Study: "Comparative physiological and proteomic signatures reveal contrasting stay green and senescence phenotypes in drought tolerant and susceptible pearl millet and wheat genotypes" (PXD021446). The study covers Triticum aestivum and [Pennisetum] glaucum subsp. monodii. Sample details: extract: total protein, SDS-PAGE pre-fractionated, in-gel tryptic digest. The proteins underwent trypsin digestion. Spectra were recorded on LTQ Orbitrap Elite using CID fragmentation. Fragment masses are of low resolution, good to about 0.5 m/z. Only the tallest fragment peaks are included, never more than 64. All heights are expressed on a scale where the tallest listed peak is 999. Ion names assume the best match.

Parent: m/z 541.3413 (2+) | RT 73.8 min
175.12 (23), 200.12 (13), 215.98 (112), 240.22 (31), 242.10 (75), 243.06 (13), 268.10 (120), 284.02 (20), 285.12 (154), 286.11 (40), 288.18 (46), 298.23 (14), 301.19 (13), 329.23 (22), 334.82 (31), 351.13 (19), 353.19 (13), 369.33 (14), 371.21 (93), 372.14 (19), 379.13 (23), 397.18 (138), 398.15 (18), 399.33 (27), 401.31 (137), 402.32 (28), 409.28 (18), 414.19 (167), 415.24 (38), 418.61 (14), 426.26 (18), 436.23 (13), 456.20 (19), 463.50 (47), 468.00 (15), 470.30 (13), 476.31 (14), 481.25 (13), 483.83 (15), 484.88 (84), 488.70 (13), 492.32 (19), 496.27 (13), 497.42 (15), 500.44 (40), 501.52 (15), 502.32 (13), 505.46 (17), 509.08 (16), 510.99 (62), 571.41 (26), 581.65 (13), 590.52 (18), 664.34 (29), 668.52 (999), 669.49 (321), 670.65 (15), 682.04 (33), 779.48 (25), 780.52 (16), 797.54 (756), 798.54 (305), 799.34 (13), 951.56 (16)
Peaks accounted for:
175.12: y1 +R
288.18: y2 +L
401.31: y3 +L
500.44: y4 +V
571.41: y5 +A
668.52: y6 +P
334.82: y6++
797.54: y7 +E
399.33: y7++
484.88: y8++ +K[Carbamyl]
285.12: b2 +LK[Carbamyl]
414.19: b3 +E
779.48: y7-H2O
268.10: b2-NH3
397.18: b3-NH3
664.34: b6-NH3
398.15: b3-NH3 iso1
402.32: y3 iso1
415.24: b3 iso1
501.52: y4 iso1
669.49: y6 iso1
798.54: y7 iso1
Peptide call: LK[Carbamyl]EPAVLLR
Assignment confidence: strong, 90%
Other candidates: n/a
Modifications: carbamylation on K2; Mass error: +2.3 ppm; Cleavages seen: 8 of 8; Residues the ladder does not order: none